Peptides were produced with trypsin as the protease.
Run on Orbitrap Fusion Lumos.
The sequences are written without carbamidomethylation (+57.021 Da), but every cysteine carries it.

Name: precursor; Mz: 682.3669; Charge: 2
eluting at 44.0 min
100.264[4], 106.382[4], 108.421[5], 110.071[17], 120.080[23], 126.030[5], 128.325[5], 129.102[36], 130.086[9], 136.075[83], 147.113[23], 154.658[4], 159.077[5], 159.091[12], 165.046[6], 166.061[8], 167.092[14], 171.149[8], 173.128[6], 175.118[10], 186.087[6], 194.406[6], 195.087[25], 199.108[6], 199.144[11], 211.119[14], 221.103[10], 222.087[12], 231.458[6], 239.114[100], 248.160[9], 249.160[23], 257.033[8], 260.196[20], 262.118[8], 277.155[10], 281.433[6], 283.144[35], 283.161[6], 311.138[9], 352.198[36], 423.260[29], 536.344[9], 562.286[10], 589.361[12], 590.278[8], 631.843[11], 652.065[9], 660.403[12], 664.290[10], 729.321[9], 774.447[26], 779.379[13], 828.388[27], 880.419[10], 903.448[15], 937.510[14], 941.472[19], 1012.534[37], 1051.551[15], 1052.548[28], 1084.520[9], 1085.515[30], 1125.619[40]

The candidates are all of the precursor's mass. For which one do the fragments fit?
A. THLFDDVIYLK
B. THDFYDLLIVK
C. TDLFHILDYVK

Answer A: THLFDDVIYLK. Series b and y, matched ions: 12 for A, 4 for B and 2 for C.

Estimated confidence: 99%
Fragment assignments: 147.113 -> y1 | 260.196 -> y2 | 423.260 -> y3 | 536.344 -> y4 | 1012.534 -> y8 | 1125.619 -> y9 | 631.843 -> y10^2 | 239.114 -> b2 | 352.198 -> b3 | 729.321 -> b6 | 828.388 -> b7 | 941.472 -> b8 | 129.102 -> y1-H2O | 130.086 -> y1-NH3 | 221.103 -> b2-H2O | 211.119 -> a2 | 249.160 -> int(IY-CO) | 277.155 -> int(IY) | 110.071 -> immonium H | 120.080 -> immonium F | 136.075 -> immonium Y